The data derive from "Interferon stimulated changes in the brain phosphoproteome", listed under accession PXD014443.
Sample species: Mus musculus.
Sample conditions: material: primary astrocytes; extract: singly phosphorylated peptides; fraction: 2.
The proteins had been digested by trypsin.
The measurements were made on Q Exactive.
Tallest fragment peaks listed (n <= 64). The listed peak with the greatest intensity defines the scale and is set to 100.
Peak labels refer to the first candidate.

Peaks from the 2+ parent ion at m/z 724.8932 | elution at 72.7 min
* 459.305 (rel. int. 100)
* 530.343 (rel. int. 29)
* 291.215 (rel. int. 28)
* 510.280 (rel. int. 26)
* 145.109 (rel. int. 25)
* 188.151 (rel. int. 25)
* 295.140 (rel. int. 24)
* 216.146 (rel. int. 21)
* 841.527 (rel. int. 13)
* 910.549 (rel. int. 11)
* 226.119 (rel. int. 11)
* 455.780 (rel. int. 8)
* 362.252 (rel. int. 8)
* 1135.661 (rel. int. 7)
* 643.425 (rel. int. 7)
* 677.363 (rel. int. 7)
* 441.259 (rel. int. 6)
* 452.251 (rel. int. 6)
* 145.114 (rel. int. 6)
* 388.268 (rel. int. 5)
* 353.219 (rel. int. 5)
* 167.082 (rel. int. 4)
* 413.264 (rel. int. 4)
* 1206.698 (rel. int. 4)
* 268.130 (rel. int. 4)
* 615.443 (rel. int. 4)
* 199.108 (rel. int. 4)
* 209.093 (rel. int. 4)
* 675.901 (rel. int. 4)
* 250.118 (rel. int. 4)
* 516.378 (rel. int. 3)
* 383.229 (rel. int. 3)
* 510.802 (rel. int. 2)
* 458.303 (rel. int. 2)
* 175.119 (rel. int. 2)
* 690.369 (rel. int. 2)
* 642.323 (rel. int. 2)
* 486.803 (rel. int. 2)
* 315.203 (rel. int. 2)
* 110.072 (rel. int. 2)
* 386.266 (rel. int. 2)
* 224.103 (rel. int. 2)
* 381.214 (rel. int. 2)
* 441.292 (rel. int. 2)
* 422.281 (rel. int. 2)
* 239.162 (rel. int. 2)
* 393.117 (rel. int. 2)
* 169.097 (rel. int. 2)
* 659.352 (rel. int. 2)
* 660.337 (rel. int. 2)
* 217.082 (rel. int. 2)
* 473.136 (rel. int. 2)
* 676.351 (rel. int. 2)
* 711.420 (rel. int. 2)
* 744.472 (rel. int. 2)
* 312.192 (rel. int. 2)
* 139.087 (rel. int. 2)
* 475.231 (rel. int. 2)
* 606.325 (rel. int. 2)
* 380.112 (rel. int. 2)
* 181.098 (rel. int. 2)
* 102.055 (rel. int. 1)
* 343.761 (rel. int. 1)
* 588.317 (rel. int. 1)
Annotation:
intact tag 145.109
internal AP 169.097
internal PT-H2O 181.098
a1 188.151
internal PT 199.108
b1 216.146
internal PQ 226.119
y1 291.215
internal PTL 312.192
internal LAPA 353.219
y2 362.252
internal PTLA 383.229
internal PQS[+79.9663] 393.117
a3 413.264
b3 441.259
y3-H2O 441.292
y8-H3PO4^2 455.780
y3 459.305
b4-H3PO4 510.280
y4 530.343
y5 643.425
precursor-H3PO4^2 675.901
y6 744.472
y7 841.527
y8-H3PO4 910.549
y10-H3PO4 1135.661
Best hit: [+144.1021]-APQS[+79.9663]PTLAPAK[+144.1021] (prob. 99%)
Bonds covered: 9 of 10 | From protein: Coxsackievirus and adenovirus receptor homolog (Cxadr, P97792) | Species: Mus musculus | Stretches of unproven order: P2-Q3